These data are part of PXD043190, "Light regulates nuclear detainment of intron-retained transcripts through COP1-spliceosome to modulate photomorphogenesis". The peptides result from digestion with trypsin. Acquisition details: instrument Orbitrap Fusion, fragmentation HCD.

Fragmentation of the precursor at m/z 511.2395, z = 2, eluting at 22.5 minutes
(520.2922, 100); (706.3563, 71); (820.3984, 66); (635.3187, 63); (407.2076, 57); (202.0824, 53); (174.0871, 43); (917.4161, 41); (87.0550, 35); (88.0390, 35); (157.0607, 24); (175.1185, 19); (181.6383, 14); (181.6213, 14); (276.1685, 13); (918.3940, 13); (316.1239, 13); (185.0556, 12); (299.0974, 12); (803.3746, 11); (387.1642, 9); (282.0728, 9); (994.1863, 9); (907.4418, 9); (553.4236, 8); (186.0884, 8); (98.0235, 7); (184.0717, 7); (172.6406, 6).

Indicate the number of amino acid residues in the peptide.
Number of residues: 9.

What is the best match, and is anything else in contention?
1. NSNADIMTR (0.99)

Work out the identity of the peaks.
* 175.1185 = y1
* 276.1685 = y2
* 407.2076 = y3
* 520.2922 = y4
* 635.3187 = y5
* 706.3563 = y6
* 820.3984 = y7
* 202.0824 = b2
* 316.1239 = b3
* 387.1642 = b4
* 803.3746 = y7-NH3
* 184.0717 = b2-H2O
* 185.0556 = b2-NH3
* 299.0974 = b3-NH3
* 87.0550 = a1
* 174.0871 = a2
* 186.0884 = internal NA
* 88.0390 = Imm-D

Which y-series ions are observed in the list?
y1, y2, y3, y4, y5, y6 and y7.